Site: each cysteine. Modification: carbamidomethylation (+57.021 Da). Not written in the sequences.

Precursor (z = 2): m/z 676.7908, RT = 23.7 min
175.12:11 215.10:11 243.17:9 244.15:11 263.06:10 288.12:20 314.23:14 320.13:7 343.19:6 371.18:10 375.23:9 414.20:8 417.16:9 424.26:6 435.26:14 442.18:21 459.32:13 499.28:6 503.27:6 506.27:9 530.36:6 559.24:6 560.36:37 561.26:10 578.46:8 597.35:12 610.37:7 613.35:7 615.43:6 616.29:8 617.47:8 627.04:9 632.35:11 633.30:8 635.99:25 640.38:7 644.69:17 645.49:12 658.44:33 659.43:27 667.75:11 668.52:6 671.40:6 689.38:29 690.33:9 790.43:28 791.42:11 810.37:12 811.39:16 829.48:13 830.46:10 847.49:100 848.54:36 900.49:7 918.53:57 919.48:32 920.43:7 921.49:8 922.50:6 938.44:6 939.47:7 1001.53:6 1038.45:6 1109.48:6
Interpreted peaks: 847.49: y8, 918.53: y9, 560.36: y5, 848.54: y8 iso1, 919.48: y9 iso1, 689.38: y6, 790.43: y7, 288.12: b3, 435.26: b4, 829.48: y8-18, 667.75: precursor-18^2, 791.42: y7 iso1, 175.12: y1, 561.26: y5 iso1, 375.23: y3, 690.33: y6 iso1, 417.16: b4-18, 506.27: b5, 900.49: y9-18, 610.37: y12-18^2, 424.26: y8^2, 503.27: y4, 671.40: y6-18
Best hit: N[+0.9840]GDM[+15.9949]AGTEGQSLR
P(correct): 0.98
Close rivals: n/a
Modified residues: deamidation on N1 and oxidation on M4; Precursor error: -0.3 ppm; Explained intensity: 52%; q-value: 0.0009; Neutral mass: 1351.567 Da; Residues whose order the peaks leave open: N1-D3, S11-L12

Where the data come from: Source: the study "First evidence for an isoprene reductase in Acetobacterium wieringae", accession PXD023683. Experimental condition: organism: enrichment culture (Acetobacterium wieringae and Comamonas sp.); material: cells; medium: H2/bicarbonate minimal medium; treatment: isoprene; time: 10 days. Digestion of the proteins employed trypsin. Measured on Orbitrap Fusion Lumos (HCD). Fragment m/z values are accurate only to about 0.5.